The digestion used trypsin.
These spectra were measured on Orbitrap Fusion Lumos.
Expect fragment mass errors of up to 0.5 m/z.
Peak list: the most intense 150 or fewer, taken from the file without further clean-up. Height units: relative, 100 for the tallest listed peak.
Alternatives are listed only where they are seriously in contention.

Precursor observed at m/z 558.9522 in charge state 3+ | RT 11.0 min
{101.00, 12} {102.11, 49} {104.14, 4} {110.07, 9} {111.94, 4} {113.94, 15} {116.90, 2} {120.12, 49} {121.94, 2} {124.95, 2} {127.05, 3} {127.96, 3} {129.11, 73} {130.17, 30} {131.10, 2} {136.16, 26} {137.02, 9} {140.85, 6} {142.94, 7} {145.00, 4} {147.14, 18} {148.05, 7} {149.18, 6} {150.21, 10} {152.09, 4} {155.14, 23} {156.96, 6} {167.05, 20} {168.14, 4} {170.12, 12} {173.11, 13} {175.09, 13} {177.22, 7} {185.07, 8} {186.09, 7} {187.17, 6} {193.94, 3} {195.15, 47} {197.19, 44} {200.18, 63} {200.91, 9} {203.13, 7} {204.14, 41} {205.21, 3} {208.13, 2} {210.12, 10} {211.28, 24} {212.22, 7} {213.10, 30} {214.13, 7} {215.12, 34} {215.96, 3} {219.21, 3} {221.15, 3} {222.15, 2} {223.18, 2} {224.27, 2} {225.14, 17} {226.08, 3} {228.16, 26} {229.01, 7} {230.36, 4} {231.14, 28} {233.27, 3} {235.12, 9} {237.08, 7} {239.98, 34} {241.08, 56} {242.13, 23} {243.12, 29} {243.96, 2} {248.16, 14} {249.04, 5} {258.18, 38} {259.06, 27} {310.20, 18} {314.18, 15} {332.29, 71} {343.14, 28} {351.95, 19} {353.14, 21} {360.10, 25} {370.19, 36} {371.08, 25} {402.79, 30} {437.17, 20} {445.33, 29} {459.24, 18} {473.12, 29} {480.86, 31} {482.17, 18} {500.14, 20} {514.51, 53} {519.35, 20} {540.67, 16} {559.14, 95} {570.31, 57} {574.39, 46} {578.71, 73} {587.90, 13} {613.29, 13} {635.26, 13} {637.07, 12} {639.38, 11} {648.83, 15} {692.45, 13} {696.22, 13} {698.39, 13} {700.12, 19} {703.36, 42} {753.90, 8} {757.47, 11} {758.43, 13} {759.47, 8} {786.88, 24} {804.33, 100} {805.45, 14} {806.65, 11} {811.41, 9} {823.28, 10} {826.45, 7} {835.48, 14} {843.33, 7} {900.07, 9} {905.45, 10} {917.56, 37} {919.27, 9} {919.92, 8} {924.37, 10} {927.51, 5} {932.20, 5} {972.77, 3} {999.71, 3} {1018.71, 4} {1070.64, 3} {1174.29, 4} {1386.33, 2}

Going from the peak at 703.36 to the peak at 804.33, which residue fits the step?
The gap comes to 100.97. The residue that fits is threonine (T), residue mass 101.05.

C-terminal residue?
K, that is, lysine.

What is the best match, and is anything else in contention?
EEEIEQLTEELKGK (99%)

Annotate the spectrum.
102.11 = a1+, 129.11 = y1-H2O+, 147.14 = y1+, 204.14 = y2+, 231.14 = a2+, 241.08 = b2-H2O+, 332.29 = y3+, 360.10 = a3+, 370.19 = b3-H2O+, 402.79 = y7++, 445.33 = y4+, 459.24 = y8++, 574.39 = y5+, 587.90 = y10++, 703.36 = y6+, 758.43 = b6+, 759.47 = b6+ 13C, 804.33 = y7+, 805.45 = y7+ 13C, 917.56 = y8+

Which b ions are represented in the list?
b6.

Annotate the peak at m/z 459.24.
Identity of m/z 459.24: y8++ - the last 8 residues (LTEELKGK), charge 2+.

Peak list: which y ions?
y1, y2, y3, y4, y5, y6, y7, y8 and y10.

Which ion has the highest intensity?
The annotation at m/z 804.33 is y7+, which stands for the last 7 residues (TEELKGK), charge 1+.